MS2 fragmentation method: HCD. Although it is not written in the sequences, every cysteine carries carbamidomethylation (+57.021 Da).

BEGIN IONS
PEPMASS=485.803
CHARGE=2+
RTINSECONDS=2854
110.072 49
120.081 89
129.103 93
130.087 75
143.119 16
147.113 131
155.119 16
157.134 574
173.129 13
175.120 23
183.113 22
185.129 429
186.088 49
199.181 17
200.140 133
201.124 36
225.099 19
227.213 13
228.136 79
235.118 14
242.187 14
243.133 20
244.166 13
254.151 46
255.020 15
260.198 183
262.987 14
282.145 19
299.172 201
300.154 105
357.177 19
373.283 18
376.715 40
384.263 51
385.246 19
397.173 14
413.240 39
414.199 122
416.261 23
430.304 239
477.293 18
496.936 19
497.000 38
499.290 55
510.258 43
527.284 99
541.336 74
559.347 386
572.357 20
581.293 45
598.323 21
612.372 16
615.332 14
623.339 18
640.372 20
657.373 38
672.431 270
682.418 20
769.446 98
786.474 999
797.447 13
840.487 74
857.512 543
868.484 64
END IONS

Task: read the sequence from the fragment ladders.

In neutral form, the 2+ precursor at m/z 485.803 has a mass of 969.591 Da.

y series | from C-terminus | start H2O + H+ (19.018):
y1 147.113: +128.095 = K
y2 260.198: +113.085 = L/I
y3 373.283: +113.085 = L/I
y4 430.304: +57.021 = G
y5 559.347: +129.043 = E
y6 672.431: +113.084 = L/I
y7 786.474: +114.043 = N
y8 857.512: +71.038 = A
What is left from the last y ion to MH+: 113.09 = L/I

b series, read from the N-terminus, starting from a proton (1.007):
b2 185.129: +184.122 = a gap, perhaps A + L/I
b3 299.172: +114.043 = N
b 598.323: +299.151 = a gap, perhaps L/I + W
Going from the last b ion to the whole peptide (MH+ minus water): 354.27 = a gap of unknown composition

Record: peptide LANIEGILK, matched; mass 969.586 Da, calculated. Caveat: nothing in these steps tells L from I.

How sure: 99%
Annotation: 786.47 = y7, 157.13 = a2, 857.51 = y8, 185.13 = b2, 559.35 = y5, 672.43 = y6, 430.30 = y4, 299.17 = b3, 260.20 = y2, 200.14 = int(NI-28), 147.11 = y1, 414.20 = int(NIEG), 300.15 = int(IEG), 769.45 = y7-17, 129.10 = y1-18, 228.14 = int(NI), 130.09 = y1-17, 541.34 = y5-18, 840.49 = y8-17, 186.09 = int(AN), 581.29 = b6-17, 413.24 = int(IEGI), 598.32 = b6, 243.13 = int(IE), 357.18 = int(NIE), 282.15 = b3-17, 477.29 = precursor-17^2, 373.28 = y3, 242.19 = y2-18